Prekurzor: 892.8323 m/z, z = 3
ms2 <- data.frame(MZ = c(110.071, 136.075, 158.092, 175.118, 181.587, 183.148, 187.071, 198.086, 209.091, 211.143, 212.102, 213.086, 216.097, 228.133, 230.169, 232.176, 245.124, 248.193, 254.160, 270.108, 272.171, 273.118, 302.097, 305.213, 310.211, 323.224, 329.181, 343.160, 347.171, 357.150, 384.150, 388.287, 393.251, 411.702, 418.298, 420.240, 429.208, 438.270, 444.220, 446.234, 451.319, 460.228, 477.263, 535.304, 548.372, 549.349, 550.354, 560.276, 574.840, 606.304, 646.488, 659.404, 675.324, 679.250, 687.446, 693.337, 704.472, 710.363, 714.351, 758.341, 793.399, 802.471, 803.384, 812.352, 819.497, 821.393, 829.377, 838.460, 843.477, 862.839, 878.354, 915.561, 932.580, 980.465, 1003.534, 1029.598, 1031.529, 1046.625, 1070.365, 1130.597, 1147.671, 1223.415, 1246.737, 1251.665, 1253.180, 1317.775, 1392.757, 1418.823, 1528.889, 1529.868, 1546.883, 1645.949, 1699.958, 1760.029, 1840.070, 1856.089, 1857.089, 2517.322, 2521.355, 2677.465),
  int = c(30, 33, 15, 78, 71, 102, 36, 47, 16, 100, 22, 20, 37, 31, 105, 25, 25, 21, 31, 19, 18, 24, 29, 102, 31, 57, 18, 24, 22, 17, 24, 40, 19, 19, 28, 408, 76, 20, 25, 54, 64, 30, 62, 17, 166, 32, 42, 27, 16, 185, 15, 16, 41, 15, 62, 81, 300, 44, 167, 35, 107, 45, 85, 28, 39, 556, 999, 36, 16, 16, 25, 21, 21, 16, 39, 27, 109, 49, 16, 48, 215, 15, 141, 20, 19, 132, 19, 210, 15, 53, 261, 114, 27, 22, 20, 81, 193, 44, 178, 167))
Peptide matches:
  [TMTpro]-N[Deamidated]GESQPLVQTAVTNIDRPK[TMTpro] | 99%
Modifications: a TMTpro tag on the N-terminus, deamidation on N1 and a TMTpro tag on K19
Chemical formula: C103[13C]14H196N28[15N]4O38
Precursor mass error: +0.4 ppm
Explained intensity: 57%
Bonds covered: 17 of 18
Precursor neutral mass: 2675.475 Da
Order taken from the database: P6-L7
Labelled peaks: 451.319: y1 +K[TMTpro], 548.372: y2 +P, 704.472: y3 +R, 819.497: y4 +D, 932.580: y5 +I, 1046.625: y6 +N, 1147.671: y7 +T, 1246.737: y8 +V, 1317.775: y9 +A, 1418.823: y10 +T, 1546.883: y11 +Q, 1645.949: y12 +V, 1856.089: y14 +PL, 420.240: b1 +[TMTpro]-N[Deamidated], 477.263: b2 +G, 606.304: b3 +E, 693.337: b4 +S, 821.393: b5 +Q, 1031.529: b7 +PL, 1130.597: b8 +V, 687.446: y3-NH3, 802.471: y4-NH3, 915.561: y5-NH3, 1029.598: y6-NH3, 1529.868: y11-NH3, 675.324: b4-H2O, 803.384: b5-H2O, 793.399: a5, 1003.534: a7, 183.148: int. PL-CO, 187.071: int. GE, 198.086: int. SQ-H2O, 211.143: int. PL, 216.097: int. SQ, 228.133: int. VQ, 254.160: int. RP, 310.211: int. PLV, 329.181: int. VQT, 343.160: int. NID, 438.270: int. QPLV, 305.213: whole tag

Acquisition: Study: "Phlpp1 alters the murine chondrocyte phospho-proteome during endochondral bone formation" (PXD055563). The sample analysed here came from Mus musculus. Sample conditions: material: chondrocytes; extract: total protein (unenriched); fraction: 11. Protein digestion was performed with trypsin. Data were collected on Orbitrap Fusion Lumos.